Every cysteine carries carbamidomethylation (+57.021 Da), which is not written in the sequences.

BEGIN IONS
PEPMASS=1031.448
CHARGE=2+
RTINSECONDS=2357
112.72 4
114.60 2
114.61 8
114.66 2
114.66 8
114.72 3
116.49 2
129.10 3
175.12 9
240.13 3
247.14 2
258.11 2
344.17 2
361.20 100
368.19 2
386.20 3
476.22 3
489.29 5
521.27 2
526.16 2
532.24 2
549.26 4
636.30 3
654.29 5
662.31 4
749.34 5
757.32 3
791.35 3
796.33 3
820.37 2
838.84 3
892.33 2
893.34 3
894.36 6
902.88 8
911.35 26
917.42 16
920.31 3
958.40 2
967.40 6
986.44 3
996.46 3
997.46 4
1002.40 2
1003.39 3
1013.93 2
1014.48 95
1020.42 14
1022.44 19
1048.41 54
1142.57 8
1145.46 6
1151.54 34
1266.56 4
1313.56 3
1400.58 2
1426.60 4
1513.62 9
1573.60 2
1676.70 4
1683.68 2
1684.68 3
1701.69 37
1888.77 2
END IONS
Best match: KEQYSCDHPPASWDWR
Est. probability: 99%
Formula: C91H124N26O28S; Calculated monoisotopic mass: 2060.8799 Da; Bond coverage: 15 of 15
Peak assignments:
175.12 → y(1)
361.20 → y(2)
476.22 → y(3)
662.31 → y(4)
749.34 → y(5)
820.37 → y(6)
917.42 → y(7)
1014.48 → y(8)
1151.54 → y(9)
1266.56 → y(10)
1426.60 → y(11)
1513.62 → y(12)
757.32 → y(12)^2
1676.70 → y(13)
838.84 → y(13)^2
902.88 → y(14)^2
967.40 → y(15)^2
386.20 → b(3)
549.26 → b(4)
636.30 → b(5)
796.33 → b(6)
911.35 → b(7)
1048.41 → b(8)
1145.46 → b(9)
1313.56 → b(11)
1400.58 → b(12)
1701.69 → b(14)
344.17 → y(2)-NH3
996.46 → y(8)-H2O
997.46 → y(8)-NH3
894.36 → y(14)-NH3^2
958.40 → y(15)-H2O^2
240.13 → b(2)-H2O
368.19 → b(3)-H2O
532.24 → b(4)-NH3
893.34 → b(7)-H2O
1683.68 → b(14)-H2O
521.27 → a(4)
1020.42 → a(8)
1022.44 → precursor-H2O^2
258.11 → internal-EQ
526.16 → internal-YSCD
654.29 → internal-PPASWD
1684.68 → b(14)-H2O iso1

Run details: Recorded for this sample: organism: Glycine max; material: soybean protein isolate; extract: alkaline extraction, acid precipitation, soluble at pH 7.2, ultrafiltration 3 kDa. Digested with trypsin. The mass spectrometer used was Orbitrap Exploris 480, with HCD as the fragmentation method.